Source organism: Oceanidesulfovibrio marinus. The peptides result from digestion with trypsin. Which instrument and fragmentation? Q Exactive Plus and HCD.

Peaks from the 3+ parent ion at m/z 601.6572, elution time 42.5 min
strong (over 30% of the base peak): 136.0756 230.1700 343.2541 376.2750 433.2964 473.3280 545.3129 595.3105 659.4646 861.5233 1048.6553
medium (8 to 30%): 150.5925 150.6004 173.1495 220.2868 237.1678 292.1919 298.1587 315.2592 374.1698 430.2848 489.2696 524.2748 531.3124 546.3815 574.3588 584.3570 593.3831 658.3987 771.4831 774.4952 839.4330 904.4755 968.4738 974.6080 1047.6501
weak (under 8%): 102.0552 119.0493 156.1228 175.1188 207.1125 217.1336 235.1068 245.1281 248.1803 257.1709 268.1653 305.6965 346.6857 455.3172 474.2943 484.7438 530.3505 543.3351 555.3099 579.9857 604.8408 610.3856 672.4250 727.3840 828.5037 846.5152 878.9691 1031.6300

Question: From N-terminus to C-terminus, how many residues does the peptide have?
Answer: It contains 11 residues.

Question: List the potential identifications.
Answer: (+229.16)-M(+15.99)FAPFEYAQPK(+229.16)
Assignment confidence: 99%

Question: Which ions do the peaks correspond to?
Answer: [(376.2750, "y1"), (473.3280, "y2"), (237.1678, "y2(2+)"), (672.4250, "y4"), (524.2748, "b2"), (595.3105, "b3"), (839.4330, "b5"), (968.4738, "b6"), (455.3172, "y2-18"), (584.3570, "y3-17"), (531.3124, "b3-64"), (904.4755, "b6-64"), (374.1698, "internal-PFE"), (102.0552, "imm. E"), (136.0756, "imm. Y"), (230.1700, "cleaved tag")]

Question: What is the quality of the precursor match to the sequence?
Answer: The theoretical m/z is 601.6566, which gives an error of +1.1 ppm.

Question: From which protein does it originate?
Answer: Xanthine dehydrogenase family protein subunit M (DQK91_14280, A0A6P1ZIL5), residues 1 to 11.

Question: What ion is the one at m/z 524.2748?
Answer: Ion: b2. m/z: 524.2748. Corresponds to the first 2 residues (MF), charge 1+.

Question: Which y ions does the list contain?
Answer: y1, y2 and y4.